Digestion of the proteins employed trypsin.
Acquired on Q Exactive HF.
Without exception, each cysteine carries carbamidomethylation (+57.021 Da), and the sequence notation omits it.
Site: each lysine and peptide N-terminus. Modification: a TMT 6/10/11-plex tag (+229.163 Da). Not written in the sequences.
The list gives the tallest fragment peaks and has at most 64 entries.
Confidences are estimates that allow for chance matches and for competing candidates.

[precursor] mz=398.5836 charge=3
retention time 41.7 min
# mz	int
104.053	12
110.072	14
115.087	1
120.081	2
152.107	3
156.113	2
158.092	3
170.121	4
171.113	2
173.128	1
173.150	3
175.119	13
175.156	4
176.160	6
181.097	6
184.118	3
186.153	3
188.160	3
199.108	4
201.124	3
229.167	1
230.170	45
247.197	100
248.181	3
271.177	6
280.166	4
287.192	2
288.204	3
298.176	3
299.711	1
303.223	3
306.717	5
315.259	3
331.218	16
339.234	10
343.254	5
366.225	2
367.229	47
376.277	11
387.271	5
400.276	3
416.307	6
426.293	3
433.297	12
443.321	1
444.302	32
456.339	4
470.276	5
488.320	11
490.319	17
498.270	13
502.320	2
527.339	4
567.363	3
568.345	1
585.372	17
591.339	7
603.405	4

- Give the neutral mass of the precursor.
  1192.729 Da, the result of (m/z minus 1.00728) times 3.

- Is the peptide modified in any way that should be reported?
  Yep: oxidation on M3.

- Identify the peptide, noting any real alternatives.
  TIM[+15.9949]IGGK (0.99)

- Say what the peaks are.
    230.170 tag ion
  444.302 b2
  490.319 y3
  331.218 b1
  104.053 Imm-M
  433.297 y2
  376.277 y1
  591.339 b3
  416.307 a2
  527.339 b3-CH4SO
  603.405 y4
  426.293 b2-H2O
  303.223 a1

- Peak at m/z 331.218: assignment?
  The annotation at m/z 331.218 is b1, which stands for the first residue (T), charge 1+.

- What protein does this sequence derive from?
  Glycogen phosphorylase, muscle form (Pygm, Q9WUB3), residues 603 to 609.

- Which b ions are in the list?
  b1, b2 and b3.

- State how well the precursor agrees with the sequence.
  theoretical_mz=398.5825; error=+2.9 ppm.